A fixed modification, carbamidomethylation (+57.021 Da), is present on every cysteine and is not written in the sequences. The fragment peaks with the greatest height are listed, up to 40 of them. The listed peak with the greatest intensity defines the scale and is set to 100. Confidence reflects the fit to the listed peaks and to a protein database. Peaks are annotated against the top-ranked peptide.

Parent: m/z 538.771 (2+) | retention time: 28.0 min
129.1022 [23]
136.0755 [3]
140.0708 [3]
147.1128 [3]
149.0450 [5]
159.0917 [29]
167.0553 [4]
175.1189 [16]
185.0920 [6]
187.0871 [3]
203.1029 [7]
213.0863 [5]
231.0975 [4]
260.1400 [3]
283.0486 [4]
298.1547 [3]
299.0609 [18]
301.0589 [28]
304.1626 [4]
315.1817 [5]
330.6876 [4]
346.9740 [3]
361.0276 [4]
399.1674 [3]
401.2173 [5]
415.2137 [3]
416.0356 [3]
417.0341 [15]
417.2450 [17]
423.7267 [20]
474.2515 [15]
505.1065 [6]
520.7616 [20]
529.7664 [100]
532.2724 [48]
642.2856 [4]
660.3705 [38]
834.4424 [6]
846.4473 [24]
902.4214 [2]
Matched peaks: 529.7664: prec-H2O(2+), 532.2724: y4, 660.3705: y5, 159.0917: imm. W, 846.4473: y6, 423.7267: y6(2+), 417.2450: y3, 175.1189: y1, 474.2515: y7(2+), 203.1029: a2, 315.1817: internal WK, 213.0863: b2-H2O, 330.6876: y5(2+), 642.2856: b5-H2O, 304.1626: y2, 231.0975: b2, 399.1674: b3-H2O, 415.2137: y6-NH3(2+), 902.4214: b7
Peptide call: ETWKDIER 99%
Modified residues: none
Molecular formula: C47H73N13O16
Intensity explained: 67%
Backbone bonds with an ion: 7 of 7
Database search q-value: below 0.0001
Residues the ladder does not order: none

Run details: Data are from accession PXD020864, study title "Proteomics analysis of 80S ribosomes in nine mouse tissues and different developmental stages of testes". Origin (species): Mus musculus. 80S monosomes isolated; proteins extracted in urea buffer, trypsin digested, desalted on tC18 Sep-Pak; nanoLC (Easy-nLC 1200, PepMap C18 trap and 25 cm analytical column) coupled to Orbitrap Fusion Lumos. Experimental condition: material: kidney; time: adult; extract: 80S ribosome (monosome) proteins. Protease for the digest: trypsin. Acquired on Orbitrap Fusion Lumos with HCD.